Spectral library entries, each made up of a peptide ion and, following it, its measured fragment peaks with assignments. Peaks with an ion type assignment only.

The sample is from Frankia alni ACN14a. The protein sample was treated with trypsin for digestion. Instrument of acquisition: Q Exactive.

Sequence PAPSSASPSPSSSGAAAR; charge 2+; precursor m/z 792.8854
141.103; 5 a2+
169.097; 16 b2+
175.119; 6 y1+
185.092; 13 int PS
254.114; 13 int PSS-H2O
272.125; 7 int PSS
343.160; 7 int APSS
430.193; 17 int PSSAS
445.253; 4 y5+
494.247; 4 y11++
511.249; 4 b6+
532.285; 4 y6+
598.280; 6 b7+
699.832; 5 y16-H2O++
708.840; 34 y16++
803.401; 19 y9+
890.440; 5 y10+
987.485; 100 y11+
1074.516; 42 y12+
1145.547; 16 y13+
1232.601; 6 y14+
1416.659; 12 y16+
Estimated confidence: high